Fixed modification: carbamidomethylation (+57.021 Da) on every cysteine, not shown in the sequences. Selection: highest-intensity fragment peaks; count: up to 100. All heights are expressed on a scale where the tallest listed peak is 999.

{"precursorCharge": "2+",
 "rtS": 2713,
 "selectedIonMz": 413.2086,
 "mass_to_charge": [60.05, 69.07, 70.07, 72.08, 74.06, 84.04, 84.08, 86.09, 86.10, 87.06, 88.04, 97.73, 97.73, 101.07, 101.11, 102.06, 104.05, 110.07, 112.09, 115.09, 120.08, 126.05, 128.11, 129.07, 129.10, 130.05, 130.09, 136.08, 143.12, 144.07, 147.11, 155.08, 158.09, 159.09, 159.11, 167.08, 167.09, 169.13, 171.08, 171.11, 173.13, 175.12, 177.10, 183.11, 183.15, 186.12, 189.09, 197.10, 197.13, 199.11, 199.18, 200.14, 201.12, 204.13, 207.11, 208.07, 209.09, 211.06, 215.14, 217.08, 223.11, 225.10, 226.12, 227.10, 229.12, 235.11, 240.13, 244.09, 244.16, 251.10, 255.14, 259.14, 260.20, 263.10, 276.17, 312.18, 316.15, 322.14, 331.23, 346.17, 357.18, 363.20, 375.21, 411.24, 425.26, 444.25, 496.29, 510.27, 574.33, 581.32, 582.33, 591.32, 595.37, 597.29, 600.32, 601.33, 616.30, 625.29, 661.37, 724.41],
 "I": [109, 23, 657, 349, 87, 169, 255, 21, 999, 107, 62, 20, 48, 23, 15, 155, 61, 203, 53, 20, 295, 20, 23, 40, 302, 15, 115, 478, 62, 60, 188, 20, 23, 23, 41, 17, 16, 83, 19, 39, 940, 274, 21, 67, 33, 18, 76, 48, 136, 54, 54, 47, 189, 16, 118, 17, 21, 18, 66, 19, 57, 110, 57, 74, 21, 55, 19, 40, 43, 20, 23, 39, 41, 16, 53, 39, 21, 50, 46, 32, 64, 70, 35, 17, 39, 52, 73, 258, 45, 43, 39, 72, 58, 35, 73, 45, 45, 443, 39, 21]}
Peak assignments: y1 at 175.12, y2 at 276.17, y3 at 363.20, y4 at 510.27, y5 at 625.29, b2 at 201.12, b3 at 316.15, y1-NH3 at 158.09, y2-NH3 at 259.14, y3-NH3 at 346.17, b2-H2O at 183.11, a1 at 60.05, a2 at 173.13, imm. T at 74.06, imm. L/I at 86.10, imm. D at 88.04, imm. R-NH3 at 112.09, imm. F at 120.08
Hits:
1. SLDFSTR [99%]
Mods: none | Precursor mass error: -0.2 ppm | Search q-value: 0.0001 | Source protein: SHC-transforming protein 3 (Shc3, Q61120) | Protein's organism: Mus musculus

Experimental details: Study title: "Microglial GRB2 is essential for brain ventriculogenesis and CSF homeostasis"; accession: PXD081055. Sample source (organism): Mus musculus. Sample conditions: material: whole brain; genotype: microglia-specific Grb2 knockout (Cx3cr1-Cre Grb2 fl/fl); health: hydrocephalus. The digesting enzyme was trypsin. Spectra were recorded on Q Exactive Plus using HCD fragmentation.